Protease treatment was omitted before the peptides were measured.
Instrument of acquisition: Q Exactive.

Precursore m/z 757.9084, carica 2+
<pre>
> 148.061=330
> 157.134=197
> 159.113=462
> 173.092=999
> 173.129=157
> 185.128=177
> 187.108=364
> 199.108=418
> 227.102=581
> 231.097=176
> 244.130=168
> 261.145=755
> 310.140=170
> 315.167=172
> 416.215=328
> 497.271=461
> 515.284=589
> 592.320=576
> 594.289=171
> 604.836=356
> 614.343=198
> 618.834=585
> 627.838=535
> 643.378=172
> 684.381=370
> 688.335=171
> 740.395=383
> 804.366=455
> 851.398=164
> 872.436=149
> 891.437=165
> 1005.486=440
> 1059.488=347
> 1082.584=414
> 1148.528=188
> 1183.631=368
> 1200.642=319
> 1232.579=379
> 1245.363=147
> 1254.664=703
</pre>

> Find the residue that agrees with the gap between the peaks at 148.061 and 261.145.
Gap: 113.084 | Match: leucine or isoleucine (L/I) | Residue mass: 113.084

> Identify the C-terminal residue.
E, that is, glutamate.

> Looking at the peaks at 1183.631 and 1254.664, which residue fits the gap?
Taking the difference yields 71.033, in agreement with alanine (A), residue mass 71.037.

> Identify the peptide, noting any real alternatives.
ADKTVKGPDGLTALE, 99%

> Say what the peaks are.
173.09: internal TA | 261.15: y2 | 1254.66: b13 | 515.28: b5 | 618.83: b13-H2O++ | 592.32: b12++ | 627.84: b13++ | 497.27: b5-H2O | 1082.58: b11 | 684.38: b14++ | 1183.63: b12 | 148.06: y1 | 416.22: b4 | 1200.64: y12 | 157.13: internal AL-CO | 185.13: internal AL | 315.17: b3 | 643.38: b6 | 244.13: internal DK | 872.44: y9

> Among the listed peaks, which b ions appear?
b3, b4, b5, b6, b11, b12, b13 and b14.

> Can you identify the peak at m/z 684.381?
Assignment for m/z 684.381: b14++, i.e. the first 14 residues (ADKTVKGPDGLTAL), charge 2+.